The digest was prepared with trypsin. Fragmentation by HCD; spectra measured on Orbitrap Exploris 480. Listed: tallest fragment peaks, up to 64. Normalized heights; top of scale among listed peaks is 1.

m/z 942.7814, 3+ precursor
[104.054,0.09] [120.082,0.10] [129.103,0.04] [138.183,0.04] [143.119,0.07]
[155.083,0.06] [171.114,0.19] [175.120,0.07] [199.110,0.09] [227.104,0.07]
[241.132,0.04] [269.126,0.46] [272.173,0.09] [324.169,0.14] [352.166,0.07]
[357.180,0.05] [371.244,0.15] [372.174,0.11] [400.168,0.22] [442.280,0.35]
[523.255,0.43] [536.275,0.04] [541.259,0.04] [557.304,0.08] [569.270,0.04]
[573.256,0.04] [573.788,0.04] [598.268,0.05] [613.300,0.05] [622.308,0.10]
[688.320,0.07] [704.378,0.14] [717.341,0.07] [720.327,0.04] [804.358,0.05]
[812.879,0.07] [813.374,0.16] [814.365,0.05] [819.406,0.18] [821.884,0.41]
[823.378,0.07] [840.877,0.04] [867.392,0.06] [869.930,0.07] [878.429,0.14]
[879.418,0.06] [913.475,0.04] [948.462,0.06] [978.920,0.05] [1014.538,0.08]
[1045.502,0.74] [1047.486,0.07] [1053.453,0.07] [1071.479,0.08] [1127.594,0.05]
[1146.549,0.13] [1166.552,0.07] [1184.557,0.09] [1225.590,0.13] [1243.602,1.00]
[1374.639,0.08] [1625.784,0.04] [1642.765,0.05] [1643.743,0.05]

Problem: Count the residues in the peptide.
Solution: 26 amino acid residues.

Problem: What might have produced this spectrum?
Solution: GLADSEFFGFLPGNMPTPEDFDAPVR
How sure: confident, 99%

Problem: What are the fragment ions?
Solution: 175.120 is y(1); 371.244 is y(3); 442.280 is y(4); 557.304 is y(5); 704.378 is y(6); 819.406 is y(7); 1045.502 is y(9); 523.255 is y(9)^2; 1146.549 is y(10); 1243.602 is y(11); 622.308 is y(11)^2; 1374.639 is y(12); 1642.765 is y(15); 821.884 is y(15)^2; 878.429 is y(16)^2; 171.114 is b(2); 357.180 is b(4); 573.256 is b(6); 720.327 is b(7); 867.392 is b(8); 1071.479 is b(10); 1225.590 is y(11)-18; 613.300 is y(11)-18^2; 812.879 is y(15)-18^2; 813.374 is y(15)-17^2; 1166.552 is b(11)-18; 143.119 is a(2); 155.083 is int(PG); 199.110 is int(PT); 227.104 is int(PE); 269.126 is int(PGN); 352.166 is int(FFG); 400.168 is int(PGNM); 598.268 is int(PGNMPT); 104.054 is M immonium; 120.082 is F immonium

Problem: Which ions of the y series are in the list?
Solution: y1, y3, y4, y5, y6, y7, y9, y10, y11, y12, y15 and y16.

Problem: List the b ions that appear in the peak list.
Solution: b2, b4, b6, b7, b8 and b10.